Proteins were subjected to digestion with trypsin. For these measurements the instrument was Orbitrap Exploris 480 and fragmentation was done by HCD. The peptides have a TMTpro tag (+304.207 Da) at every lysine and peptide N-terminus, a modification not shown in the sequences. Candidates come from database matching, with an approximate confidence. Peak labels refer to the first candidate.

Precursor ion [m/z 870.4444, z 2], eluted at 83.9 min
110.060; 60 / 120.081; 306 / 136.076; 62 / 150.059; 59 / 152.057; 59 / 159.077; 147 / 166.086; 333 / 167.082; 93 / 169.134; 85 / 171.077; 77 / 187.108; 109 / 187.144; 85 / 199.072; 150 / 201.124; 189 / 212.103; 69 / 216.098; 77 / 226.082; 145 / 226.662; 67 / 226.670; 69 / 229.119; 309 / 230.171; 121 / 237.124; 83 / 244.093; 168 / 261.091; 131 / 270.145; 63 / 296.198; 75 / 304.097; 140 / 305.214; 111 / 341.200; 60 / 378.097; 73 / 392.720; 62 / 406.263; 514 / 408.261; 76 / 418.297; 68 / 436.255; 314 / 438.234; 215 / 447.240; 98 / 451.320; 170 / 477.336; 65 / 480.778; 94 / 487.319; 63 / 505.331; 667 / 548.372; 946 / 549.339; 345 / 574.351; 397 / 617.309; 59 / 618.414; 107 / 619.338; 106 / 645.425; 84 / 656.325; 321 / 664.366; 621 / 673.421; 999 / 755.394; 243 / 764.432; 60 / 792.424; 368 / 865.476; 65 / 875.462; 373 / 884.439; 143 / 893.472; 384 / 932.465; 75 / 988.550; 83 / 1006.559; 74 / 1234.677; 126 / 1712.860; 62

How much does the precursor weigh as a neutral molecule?
First m/z − 1.00728, then × 2: 1738.874 Da.

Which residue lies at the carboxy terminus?
Residue: methionine (M).

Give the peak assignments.
y1 = 150.059, b1 = 436.255, b2 = 549.339, b3 = 664.366, b4 = 792.424, b5 = 893.472, b6 = 1006.559, b8 = 1234.677, y2-H2O = 261.091, b5-H2O = 875.462, b6-H2O = 988.550, a1 = 408.261, a4 = 764.432, a5 = 865.476, cleaved tag = 305.214

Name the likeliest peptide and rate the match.
1. MLDQTLLDLNEM, 99%

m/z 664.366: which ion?
Ion b3 is the peak at m/z 664.366: the first 3 residues (MLD), charge 1+.

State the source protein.
Isoform 2 of Tropomyosin alpha-3 chain (TPM3, P06753-2), residues 237 to 248.